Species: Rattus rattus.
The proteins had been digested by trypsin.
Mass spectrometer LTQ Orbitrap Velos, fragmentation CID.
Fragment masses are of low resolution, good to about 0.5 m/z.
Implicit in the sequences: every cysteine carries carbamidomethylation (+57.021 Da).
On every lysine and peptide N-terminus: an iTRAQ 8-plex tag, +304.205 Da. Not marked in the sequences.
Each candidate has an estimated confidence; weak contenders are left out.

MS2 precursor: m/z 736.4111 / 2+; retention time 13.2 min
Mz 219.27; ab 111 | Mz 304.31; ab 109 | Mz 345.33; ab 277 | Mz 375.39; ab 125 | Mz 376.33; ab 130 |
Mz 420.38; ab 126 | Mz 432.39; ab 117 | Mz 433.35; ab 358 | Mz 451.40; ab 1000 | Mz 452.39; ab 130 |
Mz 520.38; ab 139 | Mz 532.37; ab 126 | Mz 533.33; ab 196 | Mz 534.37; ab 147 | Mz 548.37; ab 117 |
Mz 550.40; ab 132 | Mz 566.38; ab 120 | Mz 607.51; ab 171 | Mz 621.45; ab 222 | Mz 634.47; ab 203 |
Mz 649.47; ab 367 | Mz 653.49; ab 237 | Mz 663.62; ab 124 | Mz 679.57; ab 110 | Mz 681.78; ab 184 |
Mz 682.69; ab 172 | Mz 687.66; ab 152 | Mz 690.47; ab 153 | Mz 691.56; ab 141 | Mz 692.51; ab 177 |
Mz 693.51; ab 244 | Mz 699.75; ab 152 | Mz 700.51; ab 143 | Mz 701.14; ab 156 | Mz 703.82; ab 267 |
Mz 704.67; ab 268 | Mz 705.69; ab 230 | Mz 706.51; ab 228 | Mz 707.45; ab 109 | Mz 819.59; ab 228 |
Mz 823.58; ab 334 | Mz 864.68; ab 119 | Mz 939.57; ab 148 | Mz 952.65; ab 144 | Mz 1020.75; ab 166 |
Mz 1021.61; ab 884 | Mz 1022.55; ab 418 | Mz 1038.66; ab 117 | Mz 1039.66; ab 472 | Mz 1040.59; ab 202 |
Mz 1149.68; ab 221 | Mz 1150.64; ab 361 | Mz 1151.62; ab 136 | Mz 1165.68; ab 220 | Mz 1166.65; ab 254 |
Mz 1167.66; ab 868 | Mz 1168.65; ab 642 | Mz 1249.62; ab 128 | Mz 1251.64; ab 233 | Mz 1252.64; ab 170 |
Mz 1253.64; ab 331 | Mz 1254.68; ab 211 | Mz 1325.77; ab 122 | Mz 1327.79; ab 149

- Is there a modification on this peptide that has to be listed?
  None to report.

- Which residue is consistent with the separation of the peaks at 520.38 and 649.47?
  The gap equals 129.09 and corresponds to glutamate (E), which has a residue mass of 129.04.

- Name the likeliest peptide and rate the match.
  QSEGLSDK, probability 99%

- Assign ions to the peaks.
  433.35 = b1, 451.40 = y1, 452.39 = y1 iso1, 520.38 = b2, 566.38 = y2, 621.45 = a3, 649.47 = b3, 653.49 = y3, 819.59 = b5, 823.58 = y5, 952.65 = y6, 1021.61 = b7, 1022.55 = b7 iso1, 1039.66 = y7, 1040.59 = y7 iso1

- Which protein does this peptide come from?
  Erlin-2 (Erlin2, B5DEH2, Rattus norvegicus), residues 315 to 322.